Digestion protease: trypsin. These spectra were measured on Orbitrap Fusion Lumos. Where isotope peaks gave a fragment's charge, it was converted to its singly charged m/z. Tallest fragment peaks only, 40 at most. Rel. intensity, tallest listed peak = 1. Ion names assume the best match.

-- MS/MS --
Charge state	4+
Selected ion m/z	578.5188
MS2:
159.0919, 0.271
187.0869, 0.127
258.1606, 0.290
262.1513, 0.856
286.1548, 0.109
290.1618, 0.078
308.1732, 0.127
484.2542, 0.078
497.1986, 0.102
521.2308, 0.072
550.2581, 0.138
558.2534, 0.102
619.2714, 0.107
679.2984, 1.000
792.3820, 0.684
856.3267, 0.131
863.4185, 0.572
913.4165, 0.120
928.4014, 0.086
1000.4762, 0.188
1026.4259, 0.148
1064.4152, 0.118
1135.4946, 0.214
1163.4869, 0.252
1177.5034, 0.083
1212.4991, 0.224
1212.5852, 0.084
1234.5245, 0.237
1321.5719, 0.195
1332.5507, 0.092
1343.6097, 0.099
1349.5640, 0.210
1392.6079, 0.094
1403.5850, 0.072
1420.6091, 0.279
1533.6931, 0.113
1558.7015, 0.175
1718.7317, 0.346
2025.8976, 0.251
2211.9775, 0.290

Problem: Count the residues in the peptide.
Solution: Residues: 21.

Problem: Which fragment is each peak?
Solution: [(159.09, "imm W"), (258.16, "a2"), (262.15, "y2"), (286.15, "b2"), (308.17, "int GLH"), (521.23, "y5"), (558.25, "y11²⁺"), (619.27, "y17³⁺"), (679.30, "y7"), (792.38, "y8"), (863.42, "y9"), (928.40, "y17²⁺"), (1000.48, "y10"), (1343.61, "y13"), (1558.70, "y15"), (1718.73, "y16"), (2025.90, "y19"), (2211.98, "y20")]

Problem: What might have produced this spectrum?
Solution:
1. VWGLHC[Carbamidomethyl]SQLDDHAITGGSDSR, 99%

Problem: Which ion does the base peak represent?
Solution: The peak at m/z 679.2984 comes from y7, that is, the last 7 residues (TGGSDSR), charge 1+.